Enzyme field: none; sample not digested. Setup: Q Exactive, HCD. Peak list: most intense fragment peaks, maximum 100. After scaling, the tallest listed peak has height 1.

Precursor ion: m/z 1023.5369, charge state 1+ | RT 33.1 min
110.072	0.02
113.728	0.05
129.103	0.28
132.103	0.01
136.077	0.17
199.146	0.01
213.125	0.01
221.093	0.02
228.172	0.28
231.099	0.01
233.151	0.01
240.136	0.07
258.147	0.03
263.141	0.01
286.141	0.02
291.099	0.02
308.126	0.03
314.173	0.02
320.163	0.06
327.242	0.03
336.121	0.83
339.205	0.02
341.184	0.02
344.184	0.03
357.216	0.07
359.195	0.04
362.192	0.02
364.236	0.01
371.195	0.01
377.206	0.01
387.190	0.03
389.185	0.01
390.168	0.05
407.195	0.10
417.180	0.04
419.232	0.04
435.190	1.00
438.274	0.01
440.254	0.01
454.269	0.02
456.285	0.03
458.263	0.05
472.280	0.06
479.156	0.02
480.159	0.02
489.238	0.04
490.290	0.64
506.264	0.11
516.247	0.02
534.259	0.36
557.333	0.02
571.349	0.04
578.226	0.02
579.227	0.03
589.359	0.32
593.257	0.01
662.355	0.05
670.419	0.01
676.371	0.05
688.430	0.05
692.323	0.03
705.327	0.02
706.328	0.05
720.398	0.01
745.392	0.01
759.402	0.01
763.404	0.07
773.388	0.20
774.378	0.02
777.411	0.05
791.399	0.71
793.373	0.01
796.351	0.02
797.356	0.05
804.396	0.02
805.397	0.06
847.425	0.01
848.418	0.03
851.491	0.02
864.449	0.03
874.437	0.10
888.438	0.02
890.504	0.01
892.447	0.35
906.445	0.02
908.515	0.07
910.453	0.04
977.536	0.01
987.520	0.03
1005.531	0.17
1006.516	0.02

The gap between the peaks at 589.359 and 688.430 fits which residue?
The gap is 99.071, which matches valine (V), residue mass 99.068.

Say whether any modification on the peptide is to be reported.
No.

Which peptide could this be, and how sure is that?
DGYVVKETI, good

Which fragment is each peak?
b4	435.190
b3	336.121
b7	791.399
y4	490.290
b5	534.259
b8	892.447
y5	589.359
int(VK)	228.172
b7-H2O	773.388
immonium Y	136.077
precursor-H2O	1005.531
a5	506.264
a4	407.195
b8-H2O	874.437
int(VKE)	357.216
y8	908.515
int(KE-H2O)	240.136
a7	763.404
y4-H2O	472.280
int(GYV)	320.163
b6	662.355
y6	688.430
int(VKET)	458.263
int(KET)	359.195
y5-H2O	571.349
b4-H2O	417.180
int(GYVV)	419.232
int(VVKE)	456.285
int(KE)	258.147
a3	308.126
int(VVK)	327.242
y3-H2O	344.184
a8	864.449
b5-H2O	516.247
precursor-NH3	1006.516
int(GY)	221.093
y7	851.491
y3	362.192
int(VKE-H2O)	339.205
int(KET-H2O)	341.184
b7-NH3	774.378
int(YV)	263.141
int(VV)	199.146
y2	233.151
int(ET)	231.099
y8-H2O	890.504
y1	132.103
y6-H2O	670.419